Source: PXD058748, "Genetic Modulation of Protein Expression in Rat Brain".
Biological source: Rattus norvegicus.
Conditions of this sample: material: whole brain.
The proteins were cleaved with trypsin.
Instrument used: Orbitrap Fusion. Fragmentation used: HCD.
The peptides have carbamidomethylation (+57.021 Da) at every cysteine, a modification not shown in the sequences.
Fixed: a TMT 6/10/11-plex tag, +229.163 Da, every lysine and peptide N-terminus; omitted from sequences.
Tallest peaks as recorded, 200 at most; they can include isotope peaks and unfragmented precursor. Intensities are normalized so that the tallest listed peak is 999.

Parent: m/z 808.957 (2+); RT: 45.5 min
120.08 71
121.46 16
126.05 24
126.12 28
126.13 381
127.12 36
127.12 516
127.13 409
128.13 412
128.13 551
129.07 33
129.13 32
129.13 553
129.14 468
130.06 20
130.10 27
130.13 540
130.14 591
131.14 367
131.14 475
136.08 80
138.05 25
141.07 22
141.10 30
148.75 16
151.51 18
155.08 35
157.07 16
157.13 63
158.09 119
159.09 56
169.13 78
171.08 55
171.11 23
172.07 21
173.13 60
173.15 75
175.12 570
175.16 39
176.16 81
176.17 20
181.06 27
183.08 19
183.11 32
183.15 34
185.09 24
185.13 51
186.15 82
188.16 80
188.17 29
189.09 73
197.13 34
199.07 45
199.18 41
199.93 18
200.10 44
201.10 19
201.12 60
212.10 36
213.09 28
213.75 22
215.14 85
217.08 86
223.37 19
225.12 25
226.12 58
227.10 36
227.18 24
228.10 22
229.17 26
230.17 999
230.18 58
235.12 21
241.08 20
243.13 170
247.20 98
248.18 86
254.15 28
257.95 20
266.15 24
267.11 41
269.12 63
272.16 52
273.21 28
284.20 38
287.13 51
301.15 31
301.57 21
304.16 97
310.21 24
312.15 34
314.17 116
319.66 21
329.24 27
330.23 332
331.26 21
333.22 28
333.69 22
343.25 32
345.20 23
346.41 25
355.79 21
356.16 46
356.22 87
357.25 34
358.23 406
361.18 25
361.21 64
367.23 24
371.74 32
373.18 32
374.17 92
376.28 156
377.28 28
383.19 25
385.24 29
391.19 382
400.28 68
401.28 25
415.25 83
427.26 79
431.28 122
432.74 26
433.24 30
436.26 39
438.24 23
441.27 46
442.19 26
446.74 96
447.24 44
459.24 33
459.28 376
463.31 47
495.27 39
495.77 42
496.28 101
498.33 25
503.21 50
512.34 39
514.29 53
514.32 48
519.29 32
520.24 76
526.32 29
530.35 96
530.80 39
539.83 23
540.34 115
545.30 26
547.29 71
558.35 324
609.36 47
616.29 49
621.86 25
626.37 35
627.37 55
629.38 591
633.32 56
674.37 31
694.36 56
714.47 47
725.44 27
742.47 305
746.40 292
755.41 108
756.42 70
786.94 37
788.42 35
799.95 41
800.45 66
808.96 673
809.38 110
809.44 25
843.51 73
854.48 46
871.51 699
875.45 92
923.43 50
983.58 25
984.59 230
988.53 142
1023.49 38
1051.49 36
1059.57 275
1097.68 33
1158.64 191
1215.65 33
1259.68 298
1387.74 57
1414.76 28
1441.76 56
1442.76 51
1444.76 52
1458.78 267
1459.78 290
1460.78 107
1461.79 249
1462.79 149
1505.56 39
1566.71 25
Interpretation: QTVALELLESER (0.99)
Modified residues: only the fixed ones
Theoretical neutral mass: 1615.8984 Da
Matched intensity: 71%
Cleavages seen: 11 of 11
Neutral mass: 1615.899 Da
Peak identities: 126.12 reporter | 126.13 reporter | 127.12 reporter | 127.12 reporter | 127.13 reporter | 128.13 reporter | 128.13 reporter | 129.13 reporter | 129.13 reporter | 129.14 reporter | 130.13 reporter | 130.14 reporter | 131.14 reporter | 131.14 reporter | 157.13 internal-AL-CO | 158.09 y1-NH3 | 171.11 internal-VA | 173.13 internal-TV-CO | 175.12 y1 | 183.11 internal-TV-H2O | 185.13 internal-AL | 189.09 internal-ES-CO | 199.07 internal-ES-H2O | 199.18 internal-LL-CO | 201.12 internal-TV | 215.14 internal-LE-CO | 217.08 internal-ES | 225.12 internal-LE-H2O | 227.18 internal-LL | 230.17 tag ion | 243.13 internal-LE | 254.15 internal-TVA-H2O | 272.16 internal-TVA | 284.20 internal-VAL | 287.13 y2-NH3 | 304.16 y2 | 314.17 internal-ALE | 330.23 a1 | 356.22 internal-LEL | 358.23 b1 | 373.18 y3-H2O | 374.17 y3-NH3 | 385.24 internal-TVAL | 391.19 y3 | 427.26 internal-ALEL | 431.28 a2 | 441.27 b2-H2O | 459.28 b2 | 503.21 y4-NH3 | 520.24 y4 | 530.35 a3 | 540.34 b3-H2O | 558.35 b3 | 616.29 y5-NH3 | 629.38 b4 | 633.32 y5 | 714.47 a5 | 725.44 b5-NH3 | 742.47 b5 | 746.40 y6 | 799.95 precursor-H2O^2+ | 800.45 precursor-NH3^2+ | 808.96 precursor^2+ | 843.51 a6 | 854.48 b6-NH3 | 871.51 b6 | 875.45 y7 | 984.59 b7 | 988.53 y8 | 1059.57 y9 | 1097.68 b8 | 1158.64 y10 | 1259.68 y11